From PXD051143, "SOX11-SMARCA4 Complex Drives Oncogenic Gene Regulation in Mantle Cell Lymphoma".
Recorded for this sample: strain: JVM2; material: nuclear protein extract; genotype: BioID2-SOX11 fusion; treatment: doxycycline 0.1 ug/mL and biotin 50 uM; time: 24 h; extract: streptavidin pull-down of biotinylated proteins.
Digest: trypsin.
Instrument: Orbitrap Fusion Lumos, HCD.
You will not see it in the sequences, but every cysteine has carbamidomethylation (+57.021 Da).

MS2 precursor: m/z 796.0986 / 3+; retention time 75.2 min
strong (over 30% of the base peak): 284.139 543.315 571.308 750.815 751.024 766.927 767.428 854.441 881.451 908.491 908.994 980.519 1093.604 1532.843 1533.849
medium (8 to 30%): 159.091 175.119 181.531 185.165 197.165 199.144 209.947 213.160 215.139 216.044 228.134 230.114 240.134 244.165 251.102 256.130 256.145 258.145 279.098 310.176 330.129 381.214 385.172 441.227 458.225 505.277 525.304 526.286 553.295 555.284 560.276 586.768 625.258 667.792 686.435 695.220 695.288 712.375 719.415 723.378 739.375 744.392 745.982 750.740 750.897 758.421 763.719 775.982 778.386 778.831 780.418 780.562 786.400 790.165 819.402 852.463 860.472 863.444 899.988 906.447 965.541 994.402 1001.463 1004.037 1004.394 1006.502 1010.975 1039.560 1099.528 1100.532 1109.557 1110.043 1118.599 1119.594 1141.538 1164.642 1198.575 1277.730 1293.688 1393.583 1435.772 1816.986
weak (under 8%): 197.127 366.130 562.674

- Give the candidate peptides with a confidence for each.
  KEEAIPWPGTLAIVHSYIAYK, almost certain

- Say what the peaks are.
  767.43 = y14 2+ M+1; 908.99 = y16 2+ M+1; 571.31 = b5; 766.93 = y14 2+; 1533.85 = y14 M+1; 1532.84 = y14; 881.45 = y7; 980.52 = y8; 908.49 = y16 2+; 854.44 = b7; 1093.60 = y9; 543.32 = a5; 1164.64 = y10; 744.39 = y6; 1293.69 = b12; 310.18 = y2; 899.99 = y16-NH3 2+; 240.13 = b2-H2O; 1109.56 = b10; 555.28 = b10 2+; 159.09 = imm(W); 458.23 = b4; 863.44 = y7-H2O; 381.21 = y3; 1277.73 = y11; 553.30 = b5-H2O; 258.15 = b2; 330.13 = int(EEA); 441.23 = y7 2+; 758.42 = y14-NH3 2+; 256.13 = int(PGT)

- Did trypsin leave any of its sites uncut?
  Cleavage did not occur after K1; the total is 1.

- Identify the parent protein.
  PHD finger protein 21A (PHF21A, Q96BD5), residues 539 to 559.

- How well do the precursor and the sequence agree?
  The m/z should be 796.0984 in theory, so the error is +0.3 ppm.

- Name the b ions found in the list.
  b2, b4, b5, b7, b10 and b12.